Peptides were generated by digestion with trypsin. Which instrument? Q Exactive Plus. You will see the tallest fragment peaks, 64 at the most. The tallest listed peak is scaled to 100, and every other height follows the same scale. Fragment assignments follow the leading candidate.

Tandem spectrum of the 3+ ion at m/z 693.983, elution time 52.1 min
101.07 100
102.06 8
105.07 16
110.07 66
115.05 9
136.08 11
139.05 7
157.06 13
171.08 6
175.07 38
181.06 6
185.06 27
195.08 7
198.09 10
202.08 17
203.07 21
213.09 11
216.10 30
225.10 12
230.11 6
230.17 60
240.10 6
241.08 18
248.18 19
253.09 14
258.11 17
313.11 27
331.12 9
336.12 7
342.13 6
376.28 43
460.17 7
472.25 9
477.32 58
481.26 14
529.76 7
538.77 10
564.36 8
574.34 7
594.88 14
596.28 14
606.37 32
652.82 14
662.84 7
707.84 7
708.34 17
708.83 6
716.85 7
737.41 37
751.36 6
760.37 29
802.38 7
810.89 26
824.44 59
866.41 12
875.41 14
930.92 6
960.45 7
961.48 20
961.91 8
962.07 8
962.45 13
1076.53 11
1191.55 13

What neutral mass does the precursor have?
The value is 2078.927 Da, the product of (m/z − 1.00728) and 3.

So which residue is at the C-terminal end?
K, that is, lysine.

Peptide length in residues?
16 residues.

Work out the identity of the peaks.
376.28 [y1]; 477.32 [y2]; 606.37 [y3]; 737.41 [y4]; 824.44 [y5]; 481.26 [y6^2+]; 1076.53 [y7]; 538.77 [y7^2+]; 1191.55 [y8]; 596.28 [y8^2+]; 652.82 [y9^2+]; 716.85 [y10^2+]; 760.37 [y11^2+]; 810.89 [y12^2+]; 875.41 [y13^2+]; 203.07 [b2]; 331.12 [b3]; 460.17 [b4]; 472.25 [y6-H2O^2+]; 529.76 [y7-H2O^2+]; 707.84 [y10-H2O^2+]; 708.34 [y10-NH3^2+]; 751.36 [y11-H2O^2+]; 802.38 [y12-NH3^2+]; 866.41 [y13-H2O^2+]; 185.06 [b2-H2O]; 313.11 [b3-H2O]; 175.07 [a2]; 198.09 [int(SQ-H2O)]; 216.10 [int(SQ)]; 225.10 [int(HS)]; 230.11 [int(QE-CO)]; 240.10 [int(QE-H2O)]; 253.09 [int(DH)]; 258.11 [int(QE)]; 101.07 [imm(Q)]; 102.06 [imm(E)]; 110.07 [imm(H)]; 230.17 [cleaved tag]

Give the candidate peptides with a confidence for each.
1. DSQETSQLDDHSMETK[+229.1629] 99%

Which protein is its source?
Secreted phosphoprotein 1 (SPP1, A0A8C0PHC3), residues 212 to 227; the same sequence is also encoded elsewhere (other genes: 1).